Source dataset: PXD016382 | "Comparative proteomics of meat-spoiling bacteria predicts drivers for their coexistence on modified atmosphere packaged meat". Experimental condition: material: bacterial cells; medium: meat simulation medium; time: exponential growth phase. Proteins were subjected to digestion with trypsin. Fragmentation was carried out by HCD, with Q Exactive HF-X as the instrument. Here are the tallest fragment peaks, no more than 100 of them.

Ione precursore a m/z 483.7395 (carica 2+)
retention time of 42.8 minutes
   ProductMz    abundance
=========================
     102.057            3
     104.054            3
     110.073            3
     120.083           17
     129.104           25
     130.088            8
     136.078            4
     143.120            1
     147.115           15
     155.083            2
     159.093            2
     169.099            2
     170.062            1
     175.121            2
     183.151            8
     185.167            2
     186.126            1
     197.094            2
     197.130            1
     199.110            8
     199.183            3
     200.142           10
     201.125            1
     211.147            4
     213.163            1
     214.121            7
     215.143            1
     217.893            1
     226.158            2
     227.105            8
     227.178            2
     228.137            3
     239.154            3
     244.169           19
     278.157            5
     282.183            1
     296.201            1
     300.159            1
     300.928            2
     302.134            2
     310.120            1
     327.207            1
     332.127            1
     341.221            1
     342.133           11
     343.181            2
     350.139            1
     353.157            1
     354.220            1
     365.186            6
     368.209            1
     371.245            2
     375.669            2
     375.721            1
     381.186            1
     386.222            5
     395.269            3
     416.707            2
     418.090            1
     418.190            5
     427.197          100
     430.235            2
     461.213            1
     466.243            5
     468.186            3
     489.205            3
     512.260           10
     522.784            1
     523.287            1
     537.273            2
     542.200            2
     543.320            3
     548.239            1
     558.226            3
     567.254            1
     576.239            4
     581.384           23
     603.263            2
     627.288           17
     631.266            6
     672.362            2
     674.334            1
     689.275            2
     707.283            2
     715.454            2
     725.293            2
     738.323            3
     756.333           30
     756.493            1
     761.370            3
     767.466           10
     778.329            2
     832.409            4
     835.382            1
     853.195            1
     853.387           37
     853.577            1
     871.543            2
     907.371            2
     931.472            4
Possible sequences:
1. LPEDFSMK (0.99)
Modifications: none
Chemical formula: C43H67N9O14S
Precursor error: +12.0 ppm
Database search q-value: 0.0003
Precursor neutral mass: 965.464 Da
Order not fixed by the main ion series: none
Annotation:
- y7^2, 427.197
- y7, 853.387
- y6, 756.333
- y1-H2O, 129.104
- y5, 627.288
- imm F, 120.083
- y1, 147.115
- internal PED, 342.133
- y4, 512.260
- internal PE-CO, 199.110
- a2, 183.151
- y1-NH3, 130.088
- internal PE, 227.105
- y3, 365.186
- y7-H2O^2, 418.190
- y2, 278.157
- internal PEDFS, 576.239
- b2, 211.147
- y6-H2O, 738.323
- internal PEDF, 489.205
- imm E, 102.057
- imm M, 104.054
- internal PEDFSM, 707.283
- y7-H2O, 835.382
- internal DFS, 350.139
- internal DFS-H2O, 332.127
Another precursor seems to contribute: SAHGDYFELADPK, 3+, precursor 483.90. Ions: y2 244.169, y4 430.235, b5 468.186, y5 543.320, y6 672.362, b7 778.329, b8 907.371